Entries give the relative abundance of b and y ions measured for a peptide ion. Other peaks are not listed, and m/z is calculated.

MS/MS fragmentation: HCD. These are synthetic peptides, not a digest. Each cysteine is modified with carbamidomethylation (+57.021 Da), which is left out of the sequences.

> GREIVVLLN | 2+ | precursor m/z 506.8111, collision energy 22
133.0608 ... 572 = y1
214.1299 ... 3 = b2
246.1448 ... 357 = y2
327.7003 ... 42 = b6 2+
359.2289 ... 109 = y3
384.2423 ... 413 = b7 2+
440.7844 ... 290 = b8 2+
456.2565 ... 18 = b4
458.2973 ... 33 = y4
555.3250 ... 99 = b5
557.3657 ... 6 = y5
654.3933 ... 392 = b6
767.4774 ... 1000 = b7
880.5615 ... 788 = b8

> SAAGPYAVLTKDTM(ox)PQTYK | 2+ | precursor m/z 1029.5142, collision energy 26
310.1761 ... 249 = y2
411.2238 ... 151 = y3
618.2882 ... 368 = b7
636.3351 ... 1000 = y5
717.3566 ... 287 = b8
783.3705 ... 174 = y6
830.4407 ... 234 = b9
874.9298 ... 147 = b17 2+
884.4182 ... 252 = y7
886.4504 ... 493 = y15 2+
914.9611 ... 732 = y16 2+
950.4797 ... 423 = y17 2+
999.4452 ... 531 = y8
1059.5834 ... 155 = b11
1127.5402 ... 372 = y9
1174.6102 ... 309 = b12
1228.5878 ... 525 = y10
1341.6719 ... 705 = y11
1422.6934 ... 460 = b14
1440.7402 ... 614 = y12
1511.7775 ... 266 = y13

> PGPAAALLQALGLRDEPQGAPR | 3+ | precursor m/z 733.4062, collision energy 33
155.0815 ... 479 = b2
175.1190 ... 395 = y1
252.1343 ... 174 = b3
272.1717 ... 121 = y2
323.1714 ... 368 = b4
394.2085 ... 344 = b5
465.2456 ... 203 = b6
598.3126 ... 209 = y11 2+
625.3416 ... 181 = y6
654.8546 ... 103 = y12 2+
690.3731 ... 324 = y13 2+
754.4024 ... 576 = y14 2+
810.9445 ... 757 = y15 2+
819.4723 ... 234 = b9
867.4865 ... 648 = y16 2+
903.0051 ... 1000 = y17 2+
938.5236 ... 836 = y18 2+
974.0422 ... 473 = y19 2+
1022.5685 ... 295 = y20 2+
1051.0792 ... 533 = y21 2+

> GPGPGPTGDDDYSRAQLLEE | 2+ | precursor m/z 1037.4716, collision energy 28
148.0604 ... 22 = y1
155.0815 ... 116 = b2
212.1030 ... 89 = b3
277.1030 ... 37 = y2
309.1557 ... 79 = b4
366.1772 ... 213 = b5
390.1871 ... 28 = y3
503.2711 ... 32 = y4
564.2776 ... 74 = b7
621.2991 ... 53 = b8
722.3104 ... 21 = b15 2+
736.3260 ... 152 = b9
786.3397 ... 164 = b16 2+
842.8817 ... 232 = b17 2+
851.3530 ... 56 = b10
854.8867 ... 148 = y15 2+
883.3974 ... 77 = y16 2+
899.4238 ... 271 = b18 2+
931.9238 ... 1000 = y17 2+
945.5000 ... 75 = y8
960.4345 ... 515 = y18 2+
963.9451 ... 330 = b19 2+
966.3799 ... 85 = b11
1008.9609 ... 267 = y19 2+
1108.5634 ... 177 = y9
1129.4432 ... 20 = b12
1223.5902 ... 134 = y10
1338.6172 ... 271 = y11
1372.5764 ... 25 = b14
1453.6442 ... 125 = y12
1510.6656 ... 157 = y13
1611.7133 ... 39 = y14
1708.7660 ... 120 = y15
1765.7875 ... 71 = y16
1919.8617 ... 55 = y18

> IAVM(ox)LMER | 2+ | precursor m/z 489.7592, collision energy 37
175.1190 ... 595 = y1
185.1284 ... 888 = b2
284.1969 ... 97 = b3
304.1616 ... 135 = y2
348.1644 ... 53 = y5 2+
397.6986 ... 37 = y6 2+
431.2323 ... 44 = b4
435.2020 ... 416 = y3
548.2861 ... 1000 = y4
695.3215 ... 517 = y5
794.3899 ... 225 = y6
865.4270 ... 216 = y7

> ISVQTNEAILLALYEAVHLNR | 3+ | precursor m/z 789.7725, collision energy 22
201.1234 ... 317 = b2
289.1619 ... 15 = y2
300.1918 ... 65 = b3
402.2459 ... 34 = y3
428.2504 ... 250 = b4
529.2980 ... 73 = b5
539.3049 ... 88 = y4
557.8038 ... 14 = y9 2+
593.3224 ... 30 = y10 2+
638.3733 ... 28 = y5
643.3409 ... 19 = b6
649.8644 ... 26 = y11 2+
706.4064 ... 65 = y12 2+
709.4104 ... 30 = y6
762.9485 ... 74 = y13 2+
772.3835 ... 40 = b7
798.4670 ... 158 = y14 2+
838.4530 ... 34 = y7
862.9883 ... 133 = y15 2+
920.0098 ... 387 = y16 2+
970.5336 ... 1000 = y17 2+
1001.5163 ... 56 = y8
1034.5629 ... 857 = y18 2+
1084.0972 ... 334 = y19 2+
1114.6003 ... 40 = y9
1127.6132 ... 306 = y20 2+
1185.6375 ... 32 = y10
1298.7216 ... 20 = y11

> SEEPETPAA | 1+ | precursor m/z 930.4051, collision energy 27
161.0921 ... 20 = y2
217.0819 ... 88 = b2
258.1448 ... 767 = y3
346.1245 ... 141 = b3
359.1925 ... 387 = y4
443.1772 ... 62 = b4
572.2198 ... 126 = b5
585.2878 ... 979 = y6
673.2675 ... 1000 = b6
714.3304 ... 106 = y7
770.3203 ... 38 = b7
841.3574 ... 89 = b8